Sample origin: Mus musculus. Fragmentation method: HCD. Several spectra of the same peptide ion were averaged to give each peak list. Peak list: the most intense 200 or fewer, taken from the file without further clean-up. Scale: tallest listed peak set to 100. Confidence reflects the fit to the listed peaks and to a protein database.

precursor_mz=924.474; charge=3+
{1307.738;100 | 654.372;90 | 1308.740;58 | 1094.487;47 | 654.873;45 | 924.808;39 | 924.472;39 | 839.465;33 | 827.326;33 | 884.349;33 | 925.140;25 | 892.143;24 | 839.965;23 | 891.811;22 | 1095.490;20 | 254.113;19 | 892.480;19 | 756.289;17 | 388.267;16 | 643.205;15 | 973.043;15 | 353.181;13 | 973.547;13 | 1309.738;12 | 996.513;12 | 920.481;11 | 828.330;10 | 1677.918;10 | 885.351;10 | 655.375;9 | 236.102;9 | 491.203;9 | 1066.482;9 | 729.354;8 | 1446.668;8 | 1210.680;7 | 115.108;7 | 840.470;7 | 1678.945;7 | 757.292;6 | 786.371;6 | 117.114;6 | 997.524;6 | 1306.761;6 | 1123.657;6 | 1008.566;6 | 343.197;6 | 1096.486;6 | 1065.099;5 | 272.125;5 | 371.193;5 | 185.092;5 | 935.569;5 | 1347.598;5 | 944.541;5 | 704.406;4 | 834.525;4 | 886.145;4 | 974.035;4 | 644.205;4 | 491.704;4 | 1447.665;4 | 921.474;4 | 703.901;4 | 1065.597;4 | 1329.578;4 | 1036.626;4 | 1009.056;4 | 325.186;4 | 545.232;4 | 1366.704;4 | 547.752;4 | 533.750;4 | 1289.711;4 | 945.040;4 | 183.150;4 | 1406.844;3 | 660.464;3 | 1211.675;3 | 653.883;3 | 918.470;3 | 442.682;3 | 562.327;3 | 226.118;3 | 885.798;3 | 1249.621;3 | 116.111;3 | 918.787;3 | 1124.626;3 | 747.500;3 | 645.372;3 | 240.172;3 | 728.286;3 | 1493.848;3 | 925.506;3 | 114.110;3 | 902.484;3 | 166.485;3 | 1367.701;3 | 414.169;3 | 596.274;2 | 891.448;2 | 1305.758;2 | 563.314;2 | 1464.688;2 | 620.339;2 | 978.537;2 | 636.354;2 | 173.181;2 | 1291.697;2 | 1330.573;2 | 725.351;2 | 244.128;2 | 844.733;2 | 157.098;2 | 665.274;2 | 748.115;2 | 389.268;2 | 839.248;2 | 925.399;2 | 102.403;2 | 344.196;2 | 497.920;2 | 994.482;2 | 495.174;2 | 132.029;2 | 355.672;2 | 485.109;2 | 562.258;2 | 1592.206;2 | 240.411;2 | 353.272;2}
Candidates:
- (+144.10)-S(+79.97)SEDLAGPLPSSVPSSTTSSK(+144.10)PK(+144.10) [0.50]
- (+144.10)-SS(+79.97)EDLAGPLPSSVPSSTTSSK(+144.10)PK(+144.10) [0.50]
The doubt is over which residue is modified.
Protein match: SH2B adapter protein 1 (Sh2b1, Q91ZM2) | Residues: 126-148 | Protein's organism: Mus musculus
Fragment ions, taking the likeliest candidate: y10 = 1307.74, y10 2+ = 654.37, y10 isotope = 1308.74, b9 = 1094.49, y10 2+ isotope = 654.87, precursor 3+ isotope = 924.81, precursor 3+ = 924.47, y14 2+ = 839.47, b6 = 827.33, b7 = 884.35, precursor 3+ 2nd isotope = 925.14, precursor-H3PO4 3+ isotope = 892.14, y14 2+ isotope = 839.97, precursor-H3PO4 3+ = 891.81, b9 isotope = 1095.49, internal PSS-H2O = 254.11, precursor-H3PO4 3+ 2nd isotope = 892.48, b5 = 756.29, y2 = 388.27, b4 = 643.21, y17 2+ = 973.04, y17 2+ isotope = 973.55, y10 2nd isotope = 1309.74, b9-H3PO4 = 996.51, b6 isotope = 828.33, y14 = 1677.92, b7 isotope = 885.35, y10 2+ 2nd isotope = 655.38, a9 = 1066.48, b6-H3PO4 = 729.35, b13-H2O = 1446.67, y9 = 1210.68, tag reporter = 115.11, y14 2+ 2nd isotope = 840.47, y14 isotope = 1678.95, b5 isotope = 757.29, b7-H3PO4 = 786.37, tag reporter = 117.11, b9-H3PO4 isotope = 997.52, y8 = 1123.66, y18 2+ = 1008.57, b9 2nd isotope = 1096.49, y19 2+ = 1065.10, internal PSS = 272.13, internal PSSV = 371.19, internal PS = 185.09, y6 = 935.57, b12-H2O = 1347.60, y16 2+ = 944.54, y11 2+ isotope = 704.41, y5 = 834.53, y17 2+ 2nd isotope = 974.04, b4 isotope = 644.21, b13-H2O isotope = 1447.67, y11 2+ = 703.90, y19 2+ isotope = 1065.60, y7 = 1036.63, y18 2+ isotope = 1009.06, b4-H3PO4 = 545.23, b13-H3PO4 = 1366.70, y10-H2O = 1289.71, y16 2+ isotope = 945.04, y3 = 660.46, y9 isotope = 1211.68, precursor-H2O 3+ = 918.47, y8 2+ = 562.33, internal AGP = 226.12, tag reporter = 116.11, precursor-NH3 3+ = 918.79, y4 = 747.50, y10-H2O 2+ = 645.37, a5 = 728.29, y12 = 1493.85, tag reporter = 114.11, b13-H3PO4 isotope = 1367.70, b13 = 1464.69, internal PS-CO = 157.10, y2 isotope = 389.27